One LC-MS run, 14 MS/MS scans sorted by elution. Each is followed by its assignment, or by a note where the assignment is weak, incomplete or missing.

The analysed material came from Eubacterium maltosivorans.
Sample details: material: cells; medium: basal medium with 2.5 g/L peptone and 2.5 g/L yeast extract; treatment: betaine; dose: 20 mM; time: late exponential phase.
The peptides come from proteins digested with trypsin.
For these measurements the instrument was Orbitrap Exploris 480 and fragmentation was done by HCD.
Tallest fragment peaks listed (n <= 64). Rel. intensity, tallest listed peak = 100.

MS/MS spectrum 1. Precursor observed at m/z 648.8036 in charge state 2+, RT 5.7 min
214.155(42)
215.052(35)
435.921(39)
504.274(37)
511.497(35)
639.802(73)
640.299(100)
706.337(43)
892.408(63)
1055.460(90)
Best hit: QLYGESDGKDGK
Confidence in the match: 0.90
Error: -5.2 ppm
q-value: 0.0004
Protein's organism: Eubacterium maltosivorans
Ion assignments: 504.274: y5 | 706.337: y7 +SD | 892.408: y9 +GE | 1055.460: y10 +Y | 214.155: a2 | 639.802: p-H2O(2+) | 640.299: p-NH3(2+)

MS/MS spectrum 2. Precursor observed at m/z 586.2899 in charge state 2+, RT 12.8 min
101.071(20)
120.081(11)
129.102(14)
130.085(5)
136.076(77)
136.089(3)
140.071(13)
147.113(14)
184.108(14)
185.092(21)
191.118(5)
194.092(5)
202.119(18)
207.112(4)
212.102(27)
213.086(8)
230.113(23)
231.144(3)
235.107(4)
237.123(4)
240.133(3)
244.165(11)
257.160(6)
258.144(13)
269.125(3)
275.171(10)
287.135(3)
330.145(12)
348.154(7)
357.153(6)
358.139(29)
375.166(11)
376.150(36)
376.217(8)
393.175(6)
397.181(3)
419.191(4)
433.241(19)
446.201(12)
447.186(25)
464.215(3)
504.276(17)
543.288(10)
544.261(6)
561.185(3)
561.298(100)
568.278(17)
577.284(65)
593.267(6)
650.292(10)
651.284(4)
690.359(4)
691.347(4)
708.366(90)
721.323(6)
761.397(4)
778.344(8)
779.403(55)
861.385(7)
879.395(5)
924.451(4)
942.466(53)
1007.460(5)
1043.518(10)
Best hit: QTYAFGAGTQK
Confidence in the match: 0.99
Error: -1.4 ppm
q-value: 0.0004
Protein's organism: Eubacterium maltosivorans
Ion assignments: 147.113: y1 +K | 275.171: y2 +Q | 376.217: y3 +T | 433.241: y4 +G | 504.276: y5 +A | 561.298: y6 +G | 708.366: y7 +F | 779.403: y8 +A | 942.466: y9 +Y | 1043.518: y10 +T | 230.113: b2 +QT | 393.175: b3 +Y | 464.215: b4 +A | 129.102: y1-H2O | 130.085: y1-NH3 | 257.160: y2-H2O | 258.144: y2-NH3 | 543.288: y6-H2O | 690.359: y7-H2O | 691.347: y7-NH3 | 761.397: y8-H2O | 924.451: y9-H2O | 212.102: b2-H2O | 213.086: b2-NH3 | 375.166: b3-H2O | 376.150: b3-NH3 | 446.201: b4-H2O | 447.186: b4-NH3 | 593.267: b5-H2O | 650.292: b6-H2O | 721.323: b7-H2O | 778.344: b8-H2O | 879.395: b9-H2O | 1007.460: b10-H2O | 101.071: a1 | 202.119: a2 | 577.284: p-H2O(2+) | 207.112: YA-CO internal | 235.107: YA internal | 269.125: GTQ-H2O internal | 287.135: GTQ internal | 120.081: imm(F) | 136.076: imm(Y)

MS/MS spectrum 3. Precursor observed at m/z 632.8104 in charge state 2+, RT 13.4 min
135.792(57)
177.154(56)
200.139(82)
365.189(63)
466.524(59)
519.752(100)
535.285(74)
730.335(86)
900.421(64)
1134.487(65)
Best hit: NIHYMAPYQK
Confidence in the match: 0.60
Alternatives: other [0.40]
Ion assignments: 535.285: y4 | 900.421: y7 +YMA | 365.189: b3 +NIH | 730.335: b6 +YMA | 200.139: a2

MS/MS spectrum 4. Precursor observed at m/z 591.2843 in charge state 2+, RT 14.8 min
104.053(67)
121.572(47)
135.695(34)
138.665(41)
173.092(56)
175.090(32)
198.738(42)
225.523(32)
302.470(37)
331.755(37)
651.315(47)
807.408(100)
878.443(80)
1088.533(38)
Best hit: TAMAGVM[Oxidation]SEIR
Confidence in the match: 0.90
Error: -3.4 ppm
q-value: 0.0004
Protein's organism: Eubacterium maltosivorans
Ion assignments: 651.315: y5 | 807.408: y7 +GV | 878.443: y8 +A | 173.092: b2 +TA | 104.053: imm(M)

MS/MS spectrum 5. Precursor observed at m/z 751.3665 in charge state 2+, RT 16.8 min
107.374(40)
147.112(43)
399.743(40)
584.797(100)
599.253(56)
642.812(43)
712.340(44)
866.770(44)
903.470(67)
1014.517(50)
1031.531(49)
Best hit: AFDHQLLDQSAEK
Confidence in the match: 0.90
Error: -1.6 ppm
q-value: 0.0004
Protein's organism: Eubacterium maltosivorans
Ion assignments: 147.112: y1 +K | 903.470: y8 | 1031.531: y9 +Q | 584.797: y10(2+) +H | 599.253: b5 | 712.340: b6 +L | 1014.517: y9-NH3

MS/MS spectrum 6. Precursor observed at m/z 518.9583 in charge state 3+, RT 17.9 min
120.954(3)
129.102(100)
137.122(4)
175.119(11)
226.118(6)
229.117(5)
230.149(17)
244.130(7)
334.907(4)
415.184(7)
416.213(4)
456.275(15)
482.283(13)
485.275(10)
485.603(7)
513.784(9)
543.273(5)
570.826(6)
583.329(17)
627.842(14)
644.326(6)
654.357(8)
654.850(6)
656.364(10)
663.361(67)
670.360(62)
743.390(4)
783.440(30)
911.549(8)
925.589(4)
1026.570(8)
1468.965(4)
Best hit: TKADIDKLSTGLHR
Confidence in the match: 0.99
Error: +0.3 ppm
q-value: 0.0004
Protein's organism: Eubacterium maltosivorans
Ion assignments: 175.119: y1 +R | 482.283: y4 +GLH | 583.329: y5 +T | 670.360: y6 +S | 783.440: y7 +L | 911.549: y8 +K | 456.275: y8(2+) | 1026.570: y9 +D | 513.784: y9(2+) | 627.842: y11(2+) +DI | 663.361: y12(2+) +A | 485.275: y13(3+) +K | 230.149: b2 +TK | 416.213: b4 +AD | 644.326: b6 +ID | 654.357: y12-H2O(2+) | 654.850: y12-NH3(2+) | 229.117: DI internal | 244.130: DK internal | 415.184: ADID internal

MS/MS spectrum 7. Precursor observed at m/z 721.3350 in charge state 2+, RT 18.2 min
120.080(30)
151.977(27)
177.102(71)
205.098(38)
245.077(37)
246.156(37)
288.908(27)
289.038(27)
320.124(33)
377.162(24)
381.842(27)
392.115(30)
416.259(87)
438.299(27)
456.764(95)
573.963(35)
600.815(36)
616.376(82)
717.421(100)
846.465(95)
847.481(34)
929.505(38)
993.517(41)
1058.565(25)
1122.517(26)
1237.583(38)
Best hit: GFDEM[Oxidation]ETTVGIAR
Confidence in the match: 0.99
Error: -0.0 ppm
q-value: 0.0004
Protein's organism: Eubacterium maltosivorans
Ion assignments: 246.156: y2 +AR | 416.259: y4 +GI | 616.376: y6 +TV | 717.421: y7 +T | 846.465: y8 +E | 993.517: y9 +M[Oxidation] | 1237.583: y11 +DE | 205.098: b2 +GF | 320.124: b3 +D | 929.505: y9-CH4SO | 177.102: a2 | 245.077: DE internal | 392.115: DEM[Oxidation] internal | 120.080: imm(F)

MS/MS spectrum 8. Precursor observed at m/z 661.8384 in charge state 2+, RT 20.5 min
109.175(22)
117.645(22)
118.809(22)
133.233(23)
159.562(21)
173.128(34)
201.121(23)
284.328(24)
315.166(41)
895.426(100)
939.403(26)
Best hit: SLNLPHEDELR
Confidence in the match: 0.90
Error: -0.3 ppm
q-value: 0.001
Protein's organism: Eubacterium maltosivorans
Ion assignments: 895.426: y7 | 201.121: b2 +SL | 315.166: b3 +N | 173.128: a2

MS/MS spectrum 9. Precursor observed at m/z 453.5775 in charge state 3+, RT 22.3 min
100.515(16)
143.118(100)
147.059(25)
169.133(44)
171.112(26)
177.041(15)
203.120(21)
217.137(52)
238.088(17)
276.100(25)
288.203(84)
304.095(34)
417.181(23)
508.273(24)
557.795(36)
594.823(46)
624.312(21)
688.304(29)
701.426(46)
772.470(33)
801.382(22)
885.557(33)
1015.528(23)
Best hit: IMVTLLHEM[Oxidation]QK
Confidence in the match: 0.90
Error: +0.7 ppm
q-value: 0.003
Protein's organism: Eubacterium maltosivorans
Ion assignments: 688.304: y5 | 801.382: y6 +L | 1015.528: y8 +TL | 508.273: y8(2+) | 557.795: y9(2+) +V | 217.137: a2

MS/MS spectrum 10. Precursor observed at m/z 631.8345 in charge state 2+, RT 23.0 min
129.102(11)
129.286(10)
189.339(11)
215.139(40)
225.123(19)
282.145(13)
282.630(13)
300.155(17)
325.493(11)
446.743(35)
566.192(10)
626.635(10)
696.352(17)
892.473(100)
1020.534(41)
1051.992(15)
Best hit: ELGAPVTDYGLK
Confidence in the match: 0.90
Error: -0.8 ppm
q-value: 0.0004
Protein's organism: Eubacterium maltosivorans
Ion assignments: 696.352: y6 | 892.473: y8 +PV | 446.743: y8(2+) | 1020.534: y10 +GA | 300.155: b3 +ELG | 129.102: y1-H2O | 225.123: b2-H2O | 282.145: b3-H2O | 215.139: a2

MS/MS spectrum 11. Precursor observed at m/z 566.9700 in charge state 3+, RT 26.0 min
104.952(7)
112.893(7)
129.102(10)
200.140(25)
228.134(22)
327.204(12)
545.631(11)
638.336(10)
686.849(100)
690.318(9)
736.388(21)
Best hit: NLVPMVIEQTGRGER
Confidence in the match: 0.60
Alternatives: other [0.40]
Ion assignments: 638.336: y11(2+) | 686.849: y12(2+) +P | 736.388: y13(2+) +V | 228.134: b2 +NL | 327.204: b3 +V | 200.140: a2

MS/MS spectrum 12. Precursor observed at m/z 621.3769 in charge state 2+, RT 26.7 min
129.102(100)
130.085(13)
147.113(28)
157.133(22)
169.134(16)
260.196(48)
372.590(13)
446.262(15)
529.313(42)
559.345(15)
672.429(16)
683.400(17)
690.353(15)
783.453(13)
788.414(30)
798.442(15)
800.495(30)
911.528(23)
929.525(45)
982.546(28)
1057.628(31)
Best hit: ALKEQLLADLK
Confidence in the match: 0.99
Error: +0.1 ppm
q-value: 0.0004
Protein's organism: Eubacterium maltosivorans
Ion assignments: 147.113: y1 +K | 260.196: y2 +L | 446.262: y4 +AD | 559.345: y5 +L | 672.429: y6 +L | 800.495: y7 +Q | 929.525: y8 +E | 1057.628: y9 +K | 529.313: y9(2+) | 683.400: b6 | 982.546: b9 +LAD | 129.102: y1-H2O | 130.085: y1-NH3 | 783.453: y7-NH3 | 911.528: y8-H2O | 157.133: a2

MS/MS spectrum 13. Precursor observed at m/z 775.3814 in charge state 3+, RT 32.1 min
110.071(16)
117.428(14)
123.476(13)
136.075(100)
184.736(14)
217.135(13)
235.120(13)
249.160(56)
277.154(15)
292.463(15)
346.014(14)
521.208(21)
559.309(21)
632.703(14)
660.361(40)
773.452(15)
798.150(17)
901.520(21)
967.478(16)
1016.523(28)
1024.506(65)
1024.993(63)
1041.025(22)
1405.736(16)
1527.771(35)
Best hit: YLDGNPHPEWVDGALTDAVVR
Confidence in the match: 0.90
Error: -0.4 ppm
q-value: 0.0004
Protein's organism: Eubacterium maltosivorans
Ion assignments: 559.309: y5 | 660.361: y6 +T | 773.452: y7 +L | 901.520: y9 +GA | 1016.523: y10 +D | 1527.771: y14 | 1024.506: y19(2+) | 277.154: b2 +YL | 249.160: a2 | 235.120: PH internal | 110.071: imm(H) | 136.075: imm(Y)

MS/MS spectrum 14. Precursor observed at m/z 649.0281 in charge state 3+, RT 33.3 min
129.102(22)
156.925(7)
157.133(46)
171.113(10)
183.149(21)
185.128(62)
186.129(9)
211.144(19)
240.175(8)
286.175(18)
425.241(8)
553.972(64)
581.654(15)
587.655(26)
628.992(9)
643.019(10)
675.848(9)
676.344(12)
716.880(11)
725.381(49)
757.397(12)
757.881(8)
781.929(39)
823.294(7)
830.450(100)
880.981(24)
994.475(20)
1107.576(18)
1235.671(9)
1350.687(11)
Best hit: ALTPIVDKLSEEMSGKVK
Confidence in the match: 0.99
Error: +1.2 ppm
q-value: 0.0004
Protein's organism: Eubacterium maltosivorans
Ion assignments: 994.475: y9 | 1107.576: y10 +L | 1235.671: y11 +K | 1350.687: y12 +D | 675.848: y12(2+) | 725.381: y13(2+) +V | 781.929: y14(2+) +I | 830.450: y15(2+) +P | 553.972: y15(3+) | 880.981: y16(2+) +T | 587.655: y16(3+) | 185.128: b2 +AL | 286.175: b3 +T | 757.881: b14(2+) | 129.102: y1-H2O | 716.880: y13-NH3(2+) | 157.133: a2 | 643.019: p-H2O(3+) | 183.149: PI-CO internal | 211.144: PI internal | 425.241: PIVD internal | 186.129: b2 13C | 676.344: y12(2+) 13C